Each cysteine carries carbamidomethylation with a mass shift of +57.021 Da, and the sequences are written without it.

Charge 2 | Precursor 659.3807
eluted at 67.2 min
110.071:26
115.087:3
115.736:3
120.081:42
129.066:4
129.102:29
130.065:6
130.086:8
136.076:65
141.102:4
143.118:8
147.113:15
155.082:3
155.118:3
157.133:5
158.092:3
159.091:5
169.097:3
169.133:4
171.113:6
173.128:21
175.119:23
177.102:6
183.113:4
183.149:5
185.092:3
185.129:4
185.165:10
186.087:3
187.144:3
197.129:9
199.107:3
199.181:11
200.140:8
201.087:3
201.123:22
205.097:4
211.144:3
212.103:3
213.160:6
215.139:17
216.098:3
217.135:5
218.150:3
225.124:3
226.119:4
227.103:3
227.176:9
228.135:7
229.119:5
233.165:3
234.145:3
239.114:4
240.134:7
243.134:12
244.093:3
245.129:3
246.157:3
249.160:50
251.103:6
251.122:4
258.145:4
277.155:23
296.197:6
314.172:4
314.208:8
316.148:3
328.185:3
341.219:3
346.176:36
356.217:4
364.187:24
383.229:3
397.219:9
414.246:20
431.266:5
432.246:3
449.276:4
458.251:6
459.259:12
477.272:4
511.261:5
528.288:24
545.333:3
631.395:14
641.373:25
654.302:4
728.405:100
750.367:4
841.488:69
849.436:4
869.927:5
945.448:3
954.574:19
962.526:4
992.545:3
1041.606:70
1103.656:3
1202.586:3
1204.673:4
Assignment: LYSLLSLNPAAR
Confidence in the match: 0.99
Precursor mass error: +1.2 ppm | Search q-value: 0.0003 | Measured neutral mass: 1316.747 Da | Stretches of unproven order: P9-A10
Annotation: 136.08 immonium Y, 141.10 internal PA-CO, 158.09 y1-NH3, 169.10 internal PA, 173.13 internal SL-CO, 175.12 y1, 183.11 internal SL-H2O, 199.18 internal LL-CO, 200.14 internal LN-CO, 201.12 internal SL, 212.10 internal NP, 227.18 internal LL, 228.14 internal LN, 240.13 internal PAA, 246.16 y2, 249.16 a2, 251.10 internal YS, 277.16 b2, 296.20 internal SLL-H2O, 314.21 internal SLL, 346.18 b3-H2O, 364.19 b3, 397.22 y4-NH3, 414.25 y4, 449.28 a4, 459.26 b4-H2O, 477.27 b4, 511.26 y5-NH3, 528.29 y5, 641.37 y6, 728.41 y7, 841.49 y8, 954.57 y9, 1041.61 y10, 1204.67 y11

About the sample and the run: The protease used was trypsin. Precursors were fragmented using HCD; instrument: Orbitrap Exploris 480.